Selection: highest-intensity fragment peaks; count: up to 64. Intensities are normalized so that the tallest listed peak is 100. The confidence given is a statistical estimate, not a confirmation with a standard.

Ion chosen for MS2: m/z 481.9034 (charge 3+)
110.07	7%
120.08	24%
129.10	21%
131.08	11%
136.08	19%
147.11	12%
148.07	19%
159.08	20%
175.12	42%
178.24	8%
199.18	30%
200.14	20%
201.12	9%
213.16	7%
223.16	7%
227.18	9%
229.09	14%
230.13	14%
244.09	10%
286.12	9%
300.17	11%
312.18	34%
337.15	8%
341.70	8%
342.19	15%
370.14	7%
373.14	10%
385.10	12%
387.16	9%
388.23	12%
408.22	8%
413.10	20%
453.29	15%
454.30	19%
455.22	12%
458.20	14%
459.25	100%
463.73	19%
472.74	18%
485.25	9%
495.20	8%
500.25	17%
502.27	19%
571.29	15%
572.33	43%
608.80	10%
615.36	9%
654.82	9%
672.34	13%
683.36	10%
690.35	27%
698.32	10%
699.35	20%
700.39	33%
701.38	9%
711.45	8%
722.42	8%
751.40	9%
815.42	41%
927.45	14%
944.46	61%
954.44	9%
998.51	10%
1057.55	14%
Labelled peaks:
459.25  y3
944.46  y7
572.33  y4
175.12  y1
815.42  y6
312.18  y2
700.39  y5
120.08  imm(F)
159.08  b2
463.73  y7-H2O++
472.74  y7++
500.25  b5
342.19  y5-NH3++
230.13  y3++
229.09  int. NN
1057.55  y8
927.45  y7-NH3
131.08  a2
244.09  int. DQ
373.14  int. EDQ
387.16  b4
286.12  int. GNN
408.22  y6++
110.07  imm(H)
370.14  b4-NH3
Interpretation: TGNNIEDQIFHR
Est. probability: 99%
Not ruled out: none in contention
Mods: none
Theoretical neutral mass: 1442.6902 Da
From protein: Proteasome activator complex subunit 4 (C14C10.5, Q17971)
Neutral mass: 1442.688 Da
Stretches of unproven order: T1-G2

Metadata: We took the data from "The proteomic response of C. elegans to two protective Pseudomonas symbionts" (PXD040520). Source species: Caenorhabditis elegans. Sample details: material: whole body; genotype: wild type; treatment: Pseudomonas lurida MYb11; time: 12 h post L4 (young adult); medium: peptone-free medium plates. The peptides result from digestion with trypsin. Acquired on Orbitrap Fusion Lumos with HCD.